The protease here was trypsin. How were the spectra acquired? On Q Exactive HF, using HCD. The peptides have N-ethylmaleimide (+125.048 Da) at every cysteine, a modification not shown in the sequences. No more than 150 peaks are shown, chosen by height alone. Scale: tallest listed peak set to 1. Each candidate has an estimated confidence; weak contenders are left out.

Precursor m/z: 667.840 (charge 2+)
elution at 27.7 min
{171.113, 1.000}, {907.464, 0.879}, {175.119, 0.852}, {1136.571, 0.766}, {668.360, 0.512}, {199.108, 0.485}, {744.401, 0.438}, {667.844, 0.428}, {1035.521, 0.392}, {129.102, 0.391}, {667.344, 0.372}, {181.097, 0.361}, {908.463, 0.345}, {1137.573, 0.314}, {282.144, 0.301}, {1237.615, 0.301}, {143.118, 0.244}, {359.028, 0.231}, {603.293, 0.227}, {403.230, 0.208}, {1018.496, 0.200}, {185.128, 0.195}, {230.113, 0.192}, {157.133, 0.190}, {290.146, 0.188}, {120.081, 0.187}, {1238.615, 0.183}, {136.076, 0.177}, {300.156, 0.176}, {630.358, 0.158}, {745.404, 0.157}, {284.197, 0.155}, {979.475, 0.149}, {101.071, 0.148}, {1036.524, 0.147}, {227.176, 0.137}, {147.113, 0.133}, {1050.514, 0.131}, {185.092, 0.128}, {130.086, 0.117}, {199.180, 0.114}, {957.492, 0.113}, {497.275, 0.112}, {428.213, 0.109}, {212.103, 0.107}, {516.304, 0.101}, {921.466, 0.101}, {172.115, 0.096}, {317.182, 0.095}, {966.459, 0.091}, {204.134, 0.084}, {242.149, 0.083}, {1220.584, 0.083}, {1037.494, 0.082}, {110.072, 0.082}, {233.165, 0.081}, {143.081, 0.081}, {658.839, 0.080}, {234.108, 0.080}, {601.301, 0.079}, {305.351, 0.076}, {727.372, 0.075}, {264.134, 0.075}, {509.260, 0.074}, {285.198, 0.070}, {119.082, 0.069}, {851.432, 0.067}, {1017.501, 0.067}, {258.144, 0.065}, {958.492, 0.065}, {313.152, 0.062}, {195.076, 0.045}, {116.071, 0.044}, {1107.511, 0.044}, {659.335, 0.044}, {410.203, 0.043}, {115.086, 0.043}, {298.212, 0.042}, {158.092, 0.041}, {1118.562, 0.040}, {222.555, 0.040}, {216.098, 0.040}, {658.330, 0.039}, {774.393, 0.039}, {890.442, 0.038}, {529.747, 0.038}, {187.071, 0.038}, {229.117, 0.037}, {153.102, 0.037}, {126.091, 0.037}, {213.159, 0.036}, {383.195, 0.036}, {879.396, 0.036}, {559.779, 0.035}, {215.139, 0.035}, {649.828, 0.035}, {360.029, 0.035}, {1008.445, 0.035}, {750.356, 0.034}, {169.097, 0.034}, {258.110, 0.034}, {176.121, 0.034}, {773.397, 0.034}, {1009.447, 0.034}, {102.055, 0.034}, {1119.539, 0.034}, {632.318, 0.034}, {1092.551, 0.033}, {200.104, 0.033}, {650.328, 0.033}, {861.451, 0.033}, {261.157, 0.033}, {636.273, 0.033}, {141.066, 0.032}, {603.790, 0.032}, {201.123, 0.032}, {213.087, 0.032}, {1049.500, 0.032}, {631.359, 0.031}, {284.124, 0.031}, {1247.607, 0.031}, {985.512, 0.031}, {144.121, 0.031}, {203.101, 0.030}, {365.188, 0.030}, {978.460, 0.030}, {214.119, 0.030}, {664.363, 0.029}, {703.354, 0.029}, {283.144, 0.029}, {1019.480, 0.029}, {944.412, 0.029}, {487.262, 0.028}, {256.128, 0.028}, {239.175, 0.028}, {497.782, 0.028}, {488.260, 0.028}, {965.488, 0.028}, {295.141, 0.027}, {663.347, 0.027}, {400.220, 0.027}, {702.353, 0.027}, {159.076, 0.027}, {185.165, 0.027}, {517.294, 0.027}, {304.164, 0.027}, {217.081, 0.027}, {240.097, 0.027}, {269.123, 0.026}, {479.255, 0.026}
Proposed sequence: PTTQYNNLLDR, probability 99%
Modifications: none; Calculated mass: 1333.6626 Da; Explained intensity: 58%; Cleavages seen: 9 of 10; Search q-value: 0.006; Cleavage: one end was not made by the enzyme; Residues the ladder does not order: N7-L8
Ion assignments: a2 at 171.113; y7 at 907.464; y1 at 175.119; y9 at 1136.571; b2 at 199.108; y6 at 744.401; parent++ at 667.844; y8 at 1035.521; b2-H2O at 181.097; y7 13C at 908.463; y9 13C at 1137.573; b3-H2O at 282.144; y10 at 1237.615; y3 at 403.230; y8-NH3 at 1018.496; internal TQ at 230.113; y2 at 290.146; y10 13C at 1238.615; Y immonium at 136.076; b3 at 300.156; y5 at 630.358; y6 13C at 745.404; Q immonium at 101.071; y8 13C at 1036.524; internal LL at 227.176; internal TT-H2O at 185.092; internal LL-CO at 199.180; b4 at 428.213; internal TQ-H2O at 212.103; a2 13C at 172.115; y10-NH3 at 1220.584; parent-H2O++ at 658.839; y6-NH3 at 727.372; y8-H2O++ at 509.260; b4-H2O at 410.203; y1-NH3 at 158.092; y9-H2O at 1118.562; y7-NH3 at 890.442; internal LD at 229.117; y9-H2O++ at 559.779; y1 13C at 176.121; y9-NH3 at 1119.539; internal LD-CO at 201.123; y5 13C at 631.359; internal TT at 203.101; a4 at 400.220